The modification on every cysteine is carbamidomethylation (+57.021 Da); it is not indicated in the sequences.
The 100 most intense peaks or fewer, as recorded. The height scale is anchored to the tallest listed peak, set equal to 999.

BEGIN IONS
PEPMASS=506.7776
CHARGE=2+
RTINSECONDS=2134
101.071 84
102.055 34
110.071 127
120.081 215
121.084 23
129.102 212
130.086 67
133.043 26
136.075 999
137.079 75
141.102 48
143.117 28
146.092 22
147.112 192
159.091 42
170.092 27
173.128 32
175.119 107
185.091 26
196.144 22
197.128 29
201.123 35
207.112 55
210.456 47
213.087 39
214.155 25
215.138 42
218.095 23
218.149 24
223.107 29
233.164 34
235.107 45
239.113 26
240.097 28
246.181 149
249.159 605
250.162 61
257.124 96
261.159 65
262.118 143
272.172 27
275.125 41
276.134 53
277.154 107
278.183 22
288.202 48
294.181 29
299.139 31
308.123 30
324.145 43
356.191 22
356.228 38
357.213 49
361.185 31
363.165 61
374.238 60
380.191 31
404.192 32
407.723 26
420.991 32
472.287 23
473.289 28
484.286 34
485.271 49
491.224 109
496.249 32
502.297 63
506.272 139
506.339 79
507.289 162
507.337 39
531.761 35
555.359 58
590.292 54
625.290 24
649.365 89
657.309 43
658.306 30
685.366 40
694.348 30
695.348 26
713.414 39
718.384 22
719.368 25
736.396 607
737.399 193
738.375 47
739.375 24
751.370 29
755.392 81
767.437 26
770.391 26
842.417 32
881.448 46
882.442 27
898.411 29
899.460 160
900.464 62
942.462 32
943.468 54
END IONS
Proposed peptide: LYSFQQVK
Match confidence: 0.99
Mods: none
Intensity explained: 63%
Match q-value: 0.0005
Neutral mass: 1011.541 Da
Matched peaks:
101.071	Q immonium
120.081	F immonium
121.084	F immonium 13C
129.102	y(1)-H2O
130.086	y(1)-NH3
136.075	Y immonium
137.079	Y immonium 13C
147.112	y(1)
207.112	internal SF-CO
235.107	internal SF
246.181	y(2)
249.159	a(2)
250.162	a(2) 13C
257.124	internal QQ
276.134	internal FQ
277.154	b(2)
356.191	internal QQV
356.228	y(3)-H2O
357.213	y(3)-NH3
363.165	internal SFQ
374.238	y(3)
404.192	internal FQQ
484.286	y(4)-H2O
485.271	y(4)-NH3
491.224	internal SFQQ
502.297	y(4)
649.365	y(5)
718.384	y(6)-H2O
719.368	y(6)-NH3
736.396	y(6)
737.399	y(6) 13C
881.448	y(7)-H2O
899.460	y(7)
900.464	y(7) 13C

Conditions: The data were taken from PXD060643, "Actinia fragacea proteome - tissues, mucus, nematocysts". The sample derives from Actinia fragacea. The sample: material: nematocysts; extract: SDT buffer protein extract, trypsin digest. Cleaved with trypsin. Acquisition instrument: Q Exactive HF.